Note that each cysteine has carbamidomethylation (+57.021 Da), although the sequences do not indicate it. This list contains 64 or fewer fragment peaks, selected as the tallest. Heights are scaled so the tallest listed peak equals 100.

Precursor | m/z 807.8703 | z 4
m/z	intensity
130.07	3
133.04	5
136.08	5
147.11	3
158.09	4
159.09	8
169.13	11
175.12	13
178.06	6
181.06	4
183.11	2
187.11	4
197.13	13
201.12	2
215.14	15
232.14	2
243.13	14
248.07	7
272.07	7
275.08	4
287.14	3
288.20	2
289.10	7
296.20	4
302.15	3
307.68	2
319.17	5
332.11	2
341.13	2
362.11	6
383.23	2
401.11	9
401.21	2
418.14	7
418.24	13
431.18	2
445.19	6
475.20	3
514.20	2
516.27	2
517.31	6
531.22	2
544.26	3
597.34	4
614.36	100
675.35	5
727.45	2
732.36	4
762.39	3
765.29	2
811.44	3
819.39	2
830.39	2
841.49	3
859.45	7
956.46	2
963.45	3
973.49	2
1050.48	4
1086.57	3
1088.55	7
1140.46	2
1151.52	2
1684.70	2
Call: LESDVSAQMEYCRNPCTVSCNIPVVSGR
Certainty: probable, 90%
Also possible: none found
Chemical formula: C131H214N40O47S4 | Monoisotopic mass: 3227.4468 Da | Error: +1.6 ppm | Explained intensity: 72% | Protein: Fibrinogen beta chain (FGB, F6PH38) | Species: Equus caballus | Neutral mass: 3227.452 Da | Residues whose order the peaks leave open: L1-E2, S3-D4, S6-Q8, M9-V18, S19-C20
Identified fragments:
130.07	3	unknown
133.04	5	imm C(cam)
136.08	5	imm Y
147.11	3	unknown
158.09	4	y1-17
159.09	8	unknown
169.13	11	int PV-28
175.12	13	y1
178.06	6	unknown
181.06	4	unknown
183.11	2	int TV-18
187.11	4	int VS
197.13	13	int PV
201.12	2	int TV
215.14	15	a2
232.14	2	y2
243.13	14	b2
248.07	7	int SC
272.07	7	unknown
275.08	4	int CN
287.14	3	int SAQ
288.20	2	unknown
289.10	7	unknown
296.20	4	int PVV
302.15	3	y3-17
307.68	2	y6(2+)
319.17	5	y3
332.11	2	int ESD
341.13	2	unknown
362.11	6	int SCN
383.23	2	int PVVS
401.11	9	unknown
401.21	2	y4-17
418.14	7	unknown
418.24	13	y4
431.18	2	int ESDV
445.19	6	b4
475.20	3	int SCNI
514.20	2	unknown
516.27	2	a5
517.31	6	y5
531.22	2	unknown
544.26	3	b5
597.34	4	y6-17
614.36	100	y6
675.35	5	unknown
727.45	2	y7
732.36	4	unknown
762.39	3	unknown
765.29	2	unknown
811.44	3	unknown
819.39	2	unknown
830.39	2	b8
841.49	3	y8
859.45	7	unknown
956.46	2	unknown
963.45	3	unknown
973.49	2	unknown
1050.48	4	unknown
1086.57	3	unknown
1088.55	7	y10
1140.46	2	unknown
1151.52	2	unknown
1684.70	2	unknown

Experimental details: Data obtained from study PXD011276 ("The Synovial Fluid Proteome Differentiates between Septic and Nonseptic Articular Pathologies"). Organism(s): Equus caballus. The sample: material: synovial fluid; health: osteoarthritis; extract: ProteoMiner low-abundance protein enrichment, on-bead tryptic digest. Proteolysis was carried out with trypsin. Source instrument: Q Exactive.